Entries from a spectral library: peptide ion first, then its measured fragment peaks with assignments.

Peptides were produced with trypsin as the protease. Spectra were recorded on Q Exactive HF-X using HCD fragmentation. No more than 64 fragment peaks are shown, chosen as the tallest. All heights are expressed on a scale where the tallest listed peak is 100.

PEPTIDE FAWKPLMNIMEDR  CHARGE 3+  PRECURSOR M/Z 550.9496
1118.547, 29 <y9>
1101.517, 4 <y9-NH3>
1039.549, 3
1038.551, 3
988.511, 8 <b8>
908.408, 3 <y7>
891.480, 6
890.474, 3
874.470, 5 <b7>
825.430, 12
777.364, 13 <y6>
770.413, 3
761.436, 6
743.435, 5 <b6>
695.343, 8
694.840, 8
669.338, 2
663.323, 13 <y5>
633.390, 3
623.823, 7 <y10 2+>
593.811, 6
559.778, 4 <y9 2+>
520.275, 5
502.342, 2
456.229, 3
419.194, 17 <y3>
405.199, 2 <b3>
389.256, 4
350.138, 5
315.185, 7 <int(WK)>
300.954, 4
298.159, 15
290.150, 10 <y2>
277.159, 3
277.123, 3
267.153, 5 <b4 2+>
258.126, 3 <int(AW)>
251.125, 4
249.163, 13
243.083, 4
235.113, 3
233.099, 5
219.116, 15 <b2>
215.088, 5
211.147, 5 <int(PL)>
203.069, 5
200.142, 5
191.120, 29 <a2>
185.131, 3
185.095, 7
183.152, 4 <int(PL-CO)>
175.121, 15 <y1>
170.062, 5
167.084, 35
159.094, 18 <immonium W>
157.063, 3
147.115, 6
136.078, 10
130.088, 3
129.104, 29
120.083, 100 <immonium F>
104.055, 14 <immonium M>
103.056, 3
102.057, 7 <immonium E>
Probability: 0.99

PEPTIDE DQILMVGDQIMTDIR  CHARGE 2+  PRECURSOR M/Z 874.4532
1601.910, 24
1391.717, 27 <y12>
1278.634, 45 <y11>
1147.592, 50 <y10>
1144.595, 8
1116.629, 82
1084.609, 30
1048.522, 85 <y9>
1046.528, 8
1045.540, 12
1019.550, 10
991.502, 11 <y8>
982.494, 10
960.016, 11
932.537, 18
920.509, 28
916.505, 29
876.472, 13 <y7>
807.423, 28
803.404, 9
801.461, 12
644.357, 12
635.331, 13 <y5>
601.311, 15 <b5>
567.413, 9
567.308, 13
558.820, 14
545.277, 15
539.325, 9
470.268, 34 <b4>
466.769, 12
454.310, 20
454.237, 14
427.271, 9
410.247, 11
357.181, 74 <b3>
342.180, 17
341.223, 17
339.171, 9 <b3-H2O>
326.176, 10
311.176, 10
310.217, 12
300.936, 12
288.207, 40 <y2>
271.143, 9
244.096, 100 <b2>
243.112, 10
231.120, 15
228.138, 43
227.178, 12
213.089, 8
203.124, 19
201.090, 28
200.143, 9
199.184, 8
197.131, 28
183.116, 8
175.122, 17 <y1>
173.094, 19
169.136, 20
136.077, 15
133.063, 10
129.104, 14
120.083, 14
Probability: 0.99

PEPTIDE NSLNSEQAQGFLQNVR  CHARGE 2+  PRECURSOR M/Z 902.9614
1547.801, 11
1490.754, 30 <y13>
1473.729, 9 <y13-NH3>
1418.770, 10
1376.709, 33 <y12>
1305.672, 22
1304.663, 9
1289.677, 25 <y11>
1241.672, 8
1234.634, 16
1233.628, 7
1160.633, 44 <y10>
1143.617, 10
1106.573, 17
1105.573, 10
1032.572, 64 <y9>
994.509, 8
993.490, 18
992.486, 13
961.534, 55 <y8>
944.512, 8 <y8-NH3>
893.973, 100
893.478, 60
885.465, 12
884.963, 9
884.506, 7
870.482, 15
863.441, 12
861.972, 35
861.478, 25
844.385, 8 <b8>
833.474, 82 <y7>
794.442, 9
793.410, 9
792.410, 9
776.451, 14 <y6>
693.332, 15
629.384, 39 <y5>
627.276, 9 <b6-H2O>
594.259, 11
570.334, 9
553.313, 10
516.303, 36
482.272, 15
447.226, 9
429.215, 13 <b4>
388.236, 31 <y3>
386.209, 20
369.181, 12
315.171, 41 <b3>
309.185, 44
297.160, 20 <b3-H2O>
288.207, 15
274.191, 12 <y2>
257.164, 8 <y2-NH3>
240.137, 28
239.154, 25
228.138, 7 <int(LN)>
204.137, 12
202.085, 40 <b2>
175.122, 28 <y1>
174.090, 10 <a2>
129.104, 15
120.082, 15 <immonium F>
Probability: 0.99

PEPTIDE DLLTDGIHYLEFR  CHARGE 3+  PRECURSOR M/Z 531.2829
1149.575, 3 <y9>
1043.524, 1
1042.533, 1
1035.541, 1
1034.555, 3 <y8>
864.445, 20 <y6>
800.404, 1
727.386, 21 <y5>
682.363, 22 <y11 2+>
673.354, 5 <y11-H2O 2+>
637.337, 2
630.813, 3
625.820, 26 <y10 2+>
616.812, 3 <y10-H2O 2+>
609.337, 1
575.297, 10 <y9 2+>
564.322, 9 <y4>
543.269, 1
524.250, 3
517.782, 13 <y8 2+>
514.326, 1
513.412, 1
500.265, 2
496.259, 3
472.284, 2
451.236, 4 <y3>
432.728, 21 <y6 2+>
419.451, 2
387.191, 4 <int(LTDG)>
369.100, 1
359.197, 3
342.207, 1 <b3>
322.191, 17 <y2>
308.176, 2 <int(GIH)>
305.163, 1 <y2-NH3>
301.132, 2 <int(HY)>
300.934, 7
274.107, 6 <int(TDG)>
243.116, 1
229.121, 28 <b2>
218.214, 4
217.084, 2 <int(TD)>
215.141, 3 <int(LT)>
201.126, 100 <a2>
200.204, 8
199.182, 1
197.132, 1 <int(LT-H2O)>
187.146, 4 <int(LT-CO)>
184.099, 2
183.115, 7
177.114, 2
175.121, 4 <y1>
157.135, 1
156.104, 3
155.072, 2
143.120, 1
142.125, 2
141.104, 4
138.093, 2
136.077, 2 <immonium Y>
133.088, 5
129.104, 1
120.082, 2 <immonium F>
110.073, 9 <immonium H>
Probability: 0.99